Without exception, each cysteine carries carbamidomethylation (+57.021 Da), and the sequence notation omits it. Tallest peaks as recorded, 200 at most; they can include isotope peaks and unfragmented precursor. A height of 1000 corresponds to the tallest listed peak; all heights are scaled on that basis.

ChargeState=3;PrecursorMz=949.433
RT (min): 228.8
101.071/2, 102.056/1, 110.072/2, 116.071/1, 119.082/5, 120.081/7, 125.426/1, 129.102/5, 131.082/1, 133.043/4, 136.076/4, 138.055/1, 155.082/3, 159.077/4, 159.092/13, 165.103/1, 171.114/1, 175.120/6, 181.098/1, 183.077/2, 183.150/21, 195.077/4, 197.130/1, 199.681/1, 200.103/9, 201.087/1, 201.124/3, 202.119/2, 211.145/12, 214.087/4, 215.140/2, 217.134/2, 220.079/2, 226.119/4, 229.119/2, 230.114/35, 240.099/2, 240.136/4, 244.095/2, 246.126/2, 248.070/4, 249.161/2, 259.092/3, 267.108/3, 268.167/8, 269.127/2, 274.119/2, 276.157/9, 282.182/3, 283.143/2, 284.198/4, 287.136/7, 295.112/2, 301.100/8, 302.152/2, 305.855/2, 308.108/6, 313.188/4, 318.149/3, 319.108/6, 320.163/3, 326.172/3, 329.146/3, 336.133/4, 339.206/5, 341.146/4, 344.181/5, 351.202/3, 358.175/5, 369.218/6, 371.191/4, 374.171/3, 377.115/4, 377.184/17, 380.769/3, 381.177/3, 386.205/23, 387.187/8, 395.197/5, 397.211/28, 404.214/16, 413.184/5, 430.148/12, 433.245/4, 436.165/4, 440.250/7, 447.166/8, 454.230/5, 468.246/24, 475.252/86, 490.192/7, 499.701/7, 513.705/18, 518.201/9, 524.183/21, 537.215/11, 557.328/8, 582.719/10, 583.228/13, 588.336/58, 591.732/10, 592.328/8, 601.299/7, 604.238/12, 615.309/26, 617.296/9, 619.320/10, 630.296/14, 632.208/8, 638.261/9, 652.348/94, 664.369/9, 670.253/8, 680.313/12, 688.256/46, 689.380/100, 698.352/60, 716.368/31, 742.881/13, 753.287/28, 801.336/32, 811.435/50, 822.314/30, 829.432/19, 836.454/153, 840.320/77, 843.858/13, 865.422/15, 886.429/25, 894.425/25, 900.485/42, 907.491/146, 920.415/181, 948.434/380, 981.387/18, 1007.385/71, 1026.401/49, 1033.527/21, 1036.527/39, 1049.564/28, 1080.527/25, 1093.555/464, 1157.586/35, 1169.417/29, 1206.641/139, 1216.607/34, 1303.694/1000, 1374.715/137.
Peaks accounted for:
1303.69 → y12+
1093.56 → y10+
836.45 → y7+
907.49 → y8+
1206.64 → y11+
689.38 → y6+
652.35 → y12++
475.25 → y4+
840.32 → b7+
588.34 → y5+
1026.40 → b8+
1036.53 → y9+
230.11 → b2+
822.31 → b7-H2O+
397.21 → int(PLGE)
753.29 → b6+
468.25 → int(PLGEA)
386.21 → y3-H2O+
524.18 → int(FCTD)
183.15 → int(PL-CO)
377.18 → b3+
404.21 → y3+
159.09 → W immonium
211.15 → int(PL)
537.22 → b4+
638.26 → b5+
276.16 → y2+
200.10 → int(AQ)
387.19 → y3-NH3+
301.10 → int(CSA-H2O)
447.17 → int(CSAQ)
268.17 → int(PLG)
490.19 → int(TDSW)
287.14 → int(SAQ)
120.08 → F immonium
308.11 → int(FC)
319.11 → int(CSA)
358.18 → int(SAQA)
339.21 → int(APLG)
129.10 → y1-H2O+
377.12 → int(CTD)
436.17 → int(QFC)
159.08 → int(SA)
371.19 → int(LGEA)
133.04 → C(cam) immonium
248.07 → int(CS)
433.25 → int(AFTI)
313.19 → int(IAQ)
320.16 → int(AFT)
282.18 → int(APL)
329.15 → int(AQE)
183.08 → int(EA-H2O)
302.15 → int(AFT-H2O)
101.07 → Q immonium
269.13 → int(SAQ-H2O)
246.13 → int(SW-CO)
215.14 → int(TI)
274.12 → int(SW)
202.12 → a2+
131.08 → int(SA-CO)
201.09 → int(EA)
171.11 → int(LG)
197.13 → int(TI-H2O)
102.06 → E immonium
Assignment: TQFCTDSWCSAQAPLGEAFTIAQEK
Match confidence: almost certain
Next best: none close
PTMs: only the fixed ones; Matched intensity: 63%; Bond coverage: 18 of 24; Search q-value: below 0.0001; Source protein: SAG-related sequence SRS48Q (TGVEG_207005, V4Z6Q4); Position in protein: 88-112; Species: Toxoplasma gondii

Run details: The study covers Homo sapiens and Toxoplasma gondii RH. Conditions of this sample: strain: RH AP2XII-1 mAID / AP2XI-2 mAID; material: infected human foreskin fibroblast cells; genotype: AP2XII-1 and AP2XI-2 conditional double knockdown (auxin-inducible degron); treatment: indole-3-acetic acid (AP2 depletion); time: 48 h; medium: DMEM with 10% fetal bovine serum. Peptides were produced with trypsin as the protease. Instrument of acquisition: Q Exactive HF.